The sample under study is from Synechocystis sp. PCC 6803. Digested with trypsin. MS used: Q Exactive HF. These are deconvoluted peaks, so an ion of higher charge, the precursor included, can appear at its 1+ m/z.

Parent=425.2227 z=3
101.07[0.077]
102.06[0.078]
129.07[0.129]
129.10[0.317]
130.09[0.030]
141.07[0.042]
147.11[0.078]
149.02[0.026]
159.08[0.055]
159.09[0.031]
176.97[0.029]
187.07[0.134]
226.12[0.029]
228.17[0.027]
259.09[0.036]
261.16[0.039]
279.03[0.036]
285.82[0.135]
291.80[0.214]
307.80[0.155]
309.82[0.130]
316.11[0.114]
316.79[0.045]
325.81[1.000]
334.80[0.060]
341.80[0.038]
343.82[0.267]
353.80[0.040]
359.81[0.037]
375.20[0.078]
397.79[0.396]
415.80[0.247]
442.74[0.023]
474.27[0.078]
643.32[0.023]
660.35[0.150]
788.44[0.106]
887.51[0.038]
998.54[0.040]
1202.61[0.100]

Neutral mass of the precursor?
1272.646 Da, calculated as (m/z − 1.00728) × 3.

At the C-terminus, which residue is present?
It is lysine (K).

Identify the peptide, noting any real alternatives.
AGEEVKWVNNK, secure

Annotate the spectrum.
147.11 -> y1 | 261.16 -> y2 | 375.20 -> y3 | 474.27 -> y4 | 660.35 -> y5 | 788.44 -> y6 | 887.51 -> y7 | 1202.61 -> y10 | 129.07 -> b2 | 129.10 -> y1-H2O | 130.09 -> y1-NH3 | 643.32 -> y5-NH3 | 998.54 -> y8-H2O | 101.07 -> a2 | 316.11 -> GEE internal | 102.06 -> E immonium | 159.09 -> W immonium

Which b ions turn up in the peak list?
b2.

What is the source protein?
Plastocyanin (petE, P21697), residues 53 to 63.

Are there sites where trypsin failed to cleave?
1 in total, after K6.

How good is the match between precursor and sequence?
Theory gives m/z 425.2227; the error is then 0.0 ppm.